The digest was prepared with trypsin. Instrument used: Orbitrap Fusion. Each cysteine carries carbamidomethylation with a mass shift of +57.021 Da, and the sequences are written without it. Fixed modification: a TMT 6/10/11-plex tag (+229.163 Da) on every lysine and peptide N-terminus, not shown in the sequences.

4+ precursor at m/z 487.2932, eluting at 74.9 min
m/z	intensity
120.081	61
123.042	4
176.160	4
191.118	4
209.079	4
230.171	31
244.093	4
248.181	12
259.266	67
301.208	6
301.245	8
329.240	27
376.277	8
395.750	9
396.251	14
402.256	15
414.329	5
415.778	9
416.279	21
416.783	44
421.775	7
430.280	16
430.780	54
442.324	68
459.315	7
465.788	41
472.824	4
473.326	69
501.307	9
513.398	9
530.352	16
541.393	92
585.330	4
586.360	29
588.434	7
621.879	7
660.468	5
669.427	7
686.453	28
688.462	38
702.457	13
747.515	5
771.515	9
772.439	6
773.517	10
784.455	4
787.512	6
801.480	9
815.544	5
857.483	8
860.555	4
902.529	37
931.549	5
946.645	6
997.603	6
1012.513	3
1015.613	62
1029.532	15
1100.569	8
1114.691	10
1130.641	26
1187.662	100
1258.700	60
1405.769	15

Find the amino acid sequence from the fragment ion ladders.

The precursor m/z of 487.2932 at charge 4+ translates to a neutral mass of 1945.144 Da.

The y ions, taken from the C-terminus, build up from water plus a proton (19.018):
y1 376.277: +357.259 = K(+229.16)
y2 473.326: +97.049 = P
y3 530.352: +57.026 = G
y4 686.453: +156.101 = R
y5 801.480: +115.027 = D
y6 902.529: +101.049 = T
y7 1015.613: +113.084 = L/I
y8 1130.641: +115.028 = D
y9 1187.662: +57.021 = G
y10 1258.700: +71.038 = A
y11 1405.769: +147.069 = F
Whole peptide (MH+) minus the last y ion: 540.38 = a gap, not read here

The b-ion series, read from the N-terminus, with a start of 1.007 (one proton):
b1 329.240: +328.233 = V with the terminal +229.16
b2 442.324: +113.084 = L/I
b3 541.393: +99.069 = V
b4 688.462: +147.069 = F
b(n) 931.549: +243.087 = a gap, perhaps D + Q, or E + N, or G + W

The peptide assignment is VLVFAGDLTDRGPK, for which the calculated mass is 1945.140 Da. Caveat: nothing in these steps tells L from I.

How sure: secure
Marked peaks:
* 120.081 = F immonium
* 230.171 = whole tag
* 244.093 = AGD internal
* 301.245 = a1
* 329.240 = b1
* 376.277 = y1
* 414.329 = a2
* 442.324 = b2
* 473.326 = y2
* 513.398 = a3
* 530.352 = y3
* 541.393 = b3
* 585.330 = y9-H2O^2
* 660.468 = a4
* 669.427 = y4-NH3
* 686.453 = y4
* 688.462 = b4
* 784.455 = y5-NH3
* 801.480 = y5
* 902.529 = y6
* 931.549 = b7
* 997.603 = y7-H2O
* 1015.613 = y7
* 1130.641 = y8
* 1187.662 = y9
* 1258.700 = y10
* 1405.769 = y11